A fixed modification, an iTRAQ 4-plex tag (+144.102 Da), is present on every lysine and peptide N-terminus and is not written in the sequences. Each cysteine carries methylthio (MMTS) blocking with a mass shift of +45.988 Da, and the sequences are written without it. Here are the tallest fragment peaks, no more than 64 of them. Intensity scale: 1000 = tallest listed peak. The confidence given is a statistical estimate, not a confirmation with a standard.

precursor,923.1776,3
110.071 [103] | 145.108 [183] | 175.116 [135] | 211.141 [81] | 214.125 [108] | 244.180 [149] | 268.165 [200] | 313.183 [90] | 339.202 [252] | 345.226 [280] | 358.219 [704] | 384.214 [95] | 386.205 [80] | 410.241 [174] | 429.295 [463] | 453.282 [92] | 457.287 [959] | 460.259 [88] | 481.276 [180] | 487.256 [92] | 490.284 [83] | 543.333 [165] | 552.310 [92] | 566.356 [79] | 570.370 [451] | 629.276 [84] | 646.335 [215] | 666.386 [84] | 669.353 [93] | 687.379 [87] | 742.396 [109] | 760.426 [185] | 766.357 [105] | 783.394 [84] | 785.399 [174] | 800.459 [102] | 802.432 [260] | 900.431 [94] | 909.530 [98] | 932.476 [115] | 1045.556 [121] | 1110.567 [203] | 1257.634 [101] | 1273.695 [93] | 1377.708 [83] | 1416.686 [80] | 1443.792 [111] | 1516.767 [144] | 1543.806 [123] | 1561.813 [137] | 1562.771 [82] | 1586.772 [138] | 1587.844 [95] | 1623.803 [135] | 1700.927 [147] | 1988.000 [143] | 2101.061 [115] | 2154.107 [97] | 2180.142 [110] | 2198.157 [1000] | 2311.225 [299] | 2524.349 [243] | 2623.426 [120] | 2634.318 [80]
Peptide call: VNVLPLGAAALAGTTFPIDRWDVAR
Confidence in the match: probable
Molecular formula: C124[13C]3H203N34[15N]O34 | Calculated monoisotopic mass: 2766.5303 Da | Backbone bonds with an ion: 10 of 24 | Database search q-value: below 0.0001 | Neutral mass: 2766.511 Da | Stretches of unproven order: P5-L6, G7-D19, V23-A24
Matched peaks:
mz,ion
145.108,intact tag
175.116,y1
244.180,b1
268.165,internal PLG
339.202,internal PLGA
345.226,y3
358.219,b2
410.241,internal PLGAA
429.295,a3
457.287,b3
460.259,y4
481.276,internal PLGAAA
570.370,b4
646.335,y5
785.399,y6-17
802.432,y6
900.431,y7-17
1110.567,y9-17
1257.634,y10-17
1516.767,y13-17
1988.000,y19
2180.142,y21-18
2198.157,y21
2311.225,y22
2524.349,y24

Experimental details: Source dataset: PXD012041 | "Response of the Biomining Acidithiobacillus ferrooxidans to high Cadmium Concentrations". The biological source of the sample is Acidithiobacillus ferrooxidans ATCC 53993. Recorded for this sample: strain: ATCC 53993; material: cells; itraq mix: control (114), adapted to 100 mM CdSO4 (115), 60 min shock in 75 mM CdSO4 (116). The protease used was trypsin. MS instrument: TripleTOF 5600.